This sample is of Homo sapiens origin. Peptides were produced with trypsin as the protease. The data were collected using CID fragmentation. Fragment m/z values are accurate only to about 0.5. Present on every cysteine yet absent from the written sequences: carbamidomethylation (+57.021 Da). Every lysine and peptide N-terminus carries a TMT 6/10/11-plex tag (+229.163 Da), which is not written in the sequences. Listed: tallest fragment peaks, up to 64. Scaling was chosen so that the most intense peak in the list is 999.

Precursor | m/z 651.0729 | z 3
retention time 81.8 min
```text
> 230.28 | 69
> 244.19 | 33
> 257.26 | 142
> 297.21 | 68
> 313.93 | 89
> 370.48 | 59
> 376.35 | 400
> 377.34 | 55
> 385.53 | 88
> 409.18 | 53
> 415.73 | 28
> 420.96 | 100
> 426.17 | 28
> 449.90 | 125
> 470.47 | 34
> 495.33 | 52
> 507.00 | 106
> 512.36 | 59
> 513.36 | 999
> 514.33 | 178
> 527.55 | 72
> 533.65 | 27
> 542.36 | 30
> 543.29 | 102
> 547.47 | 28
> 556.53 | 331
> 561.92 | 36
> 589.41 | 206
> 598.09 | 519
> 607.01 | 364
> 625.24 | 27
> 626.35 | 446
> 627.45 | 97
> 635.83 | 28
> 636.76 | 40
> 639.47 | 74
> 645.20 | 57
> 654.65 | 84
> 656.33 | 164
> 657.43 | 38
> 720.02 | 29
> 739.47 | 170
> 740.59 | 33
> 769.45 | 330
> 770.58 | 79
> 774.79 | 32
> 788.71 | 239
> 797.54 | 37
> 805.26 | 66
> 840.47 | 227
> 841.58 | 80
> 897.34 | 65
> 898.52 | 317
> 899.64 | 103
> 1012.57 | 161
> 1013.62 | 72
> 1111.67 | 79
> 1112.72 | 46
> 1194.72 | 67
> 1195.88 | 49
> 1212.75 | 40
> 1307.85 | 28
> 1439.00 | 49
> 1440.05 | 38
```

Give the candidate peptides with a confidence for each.
IAELLENVTLIHK
Probability correct: 0.99
Lower-ranked matches: nothing close

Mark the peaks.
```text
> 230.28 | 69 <n/a>
> 244.19 | 33 <n/a>
> 257.26 | 142 <y2^2>
> 297.21 | 68 <n/a>
> 313.93 | 89 <y6^3 or y3^2>
> 370.48 | 59 <n/a>
> 376.35 | 400 <y1>
> 377.34 | 55 <y1 M+1>
> 385.53 | 88 <n/a>
> 409.18 | 53 <n/a>
> 415.73 | 28 <n/a>
> 420.96 | 100 <y5^2>
> 426.17 | 28 <n/a>
> 449.90 | 125 <b6^2>
> 470.47 | 34 <n/a>
> 495.33 | 52 <y2-18>
> 507.00 | 106 <b7^2>
> 512.36 | 59 <n/a>
> 513.36 | 999 <y2>
> 514.33 | 178 <y2 M+1>
> 527.55 | 72 <y7^2>
> 533.65 | 27 <n/a>
> 542.36 | 30 <n/a>
> 543.29 | 102 <b3>
> 547.47 | 28 <b8-18^2>
> 556.53 | 331 <b8^2>
> 561.92 | 36 <n/a>
> 589.41 | 206 <n/a>
> 598.09 | 519 <b9-18^2>
> 607.01 | 364 <b9^2>
> 625.24 | 27 <n/a>
> 626.35 | 446 <y3>
> 627.45 | 97 <y3 M+1>
> 635.83 | 28 <n/a>
> 636.76 | 40 <n/a>
> 639.47 | 74 <n/a>
> 645.20 | 57 <n/a>
> 654.65 | 84 <b10-18^2>
> 656.33 | 164 <b4>
> 657.43 | 38 <b4 M+1>
> 720.02 | 29 <b11^2>
> 739.47 | 170 <y4>
> 740.59 | 33 <y4 M+1>
> 769.45 | 330 <b5 or y11^2>
> 770.58 | 79 <n/a>
> 774.79 | 32 <n/a>
> 788.71 | 239 <b12^2>
> 797.54 | 37 <n/a>
> 805.26 | 66 <n/a>
> 840.47 | 227 <y5>
> 841.58 | 80 <y5 M+1>
> 897.34 | 65 <n/a>
> 898.52 | 317 <b6>
> 899.64 | 103 <b6 M+1>
> 1012.57 | 161 <b7>
> 1013.62 | 72 <b7 M+1>
> 1111.67 | 79 <b8>
> 1112.72 | 46 <b8 M+1>
> 1194.72 | 67 <b9-18>
> 1195.88 | 49 <b9-18 M+1>
> 1212.75 | 40 <b9>
> 1307.85 | 28 <n/a>
> 1439.00 | 49 <n/a>
> 1440.05 | 38 <n/a>
```

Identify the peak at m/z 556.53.
At m/z 556.53 the ion is b8^2, which denotes the first 8 residues (IAELLENV), charge 2+.